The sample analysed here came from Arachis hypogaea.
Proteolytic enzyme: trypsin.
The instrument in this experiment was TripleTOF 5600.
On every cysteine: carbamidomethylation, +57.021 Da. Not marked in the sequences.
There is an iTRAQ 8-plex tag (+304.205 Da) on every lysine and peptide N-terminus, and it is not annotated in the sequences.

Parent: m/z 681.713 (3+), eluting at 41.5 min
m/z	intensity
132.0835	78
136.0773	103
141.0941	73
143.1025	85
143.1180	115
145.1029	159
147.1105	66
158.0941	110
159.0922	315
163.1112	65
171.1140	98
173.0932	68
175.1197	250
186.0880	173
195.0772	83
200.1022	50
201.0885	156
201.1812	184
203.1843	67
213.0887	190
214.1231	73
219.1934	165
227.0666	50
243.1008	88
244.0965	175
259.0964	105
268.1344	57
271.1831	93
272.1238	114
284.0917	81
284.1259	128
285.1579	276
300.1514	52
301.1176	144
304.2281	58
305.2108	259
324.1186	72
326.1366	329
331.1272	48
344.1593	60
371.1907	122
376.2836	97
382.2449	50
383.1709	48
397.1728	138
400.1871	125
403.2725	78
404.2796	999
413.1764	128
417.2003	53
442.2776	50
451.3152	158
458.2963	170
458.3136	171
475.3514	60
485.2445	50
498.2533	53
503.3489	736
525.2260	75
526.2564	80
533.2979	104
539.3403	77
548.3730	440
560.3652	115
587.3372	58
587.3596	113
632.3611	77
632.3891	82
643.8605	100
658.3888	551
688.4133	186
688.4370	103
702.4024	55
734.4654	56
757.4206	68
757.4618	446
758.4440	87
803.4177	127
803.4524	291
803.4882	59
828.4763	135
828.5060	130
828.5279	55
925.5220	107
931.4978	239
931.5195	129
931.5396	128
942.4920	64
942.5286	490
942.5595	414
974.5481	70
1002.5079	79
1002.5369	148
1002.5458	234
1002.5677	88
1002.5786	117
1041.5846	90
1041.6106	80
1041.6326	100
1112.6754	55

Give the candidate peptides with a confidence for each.
VVGQDQAVNAVAEAVLR
Confidence: 99%
Other possibilities: none

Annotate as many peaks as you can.
y1 = 175.1197, y4 = 458.3136, y5 = 587.3596, y6 = 658.3888, y7 = 757.4618, y8 = 828.5060, y9 = 942.5286, y10 = 1041.6106, b1 = 404.2796, b2 = 503.3489, b3 = 560.3652, b4 = 688.4370, b5 = 803.4524, b6 = 931.5195, b7 = 1002.5458, y1-NH3 = 158.0941, y9-NH3 = 925.5220, a1 = 376.2836, a2 = 475.3514, int(AEA) = 272.1238, int(VGQ) = 285.1579, int(GQD) = 301.1176, int(VGQD) = 400.1871

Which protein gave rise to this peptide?
Chaperone protein ClpB1 (Ahy_A01g000191, A0A445EJN5), residues 570 to 586; it is shared, with other genes numbering 1.

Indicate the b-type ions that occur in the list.
b1, b2, b3, b4, b5, b6 and b7.

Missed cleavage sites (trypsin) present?
No.

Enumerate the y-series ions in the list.
y1, y4, y5, y6, y7, y8, y9 and y10.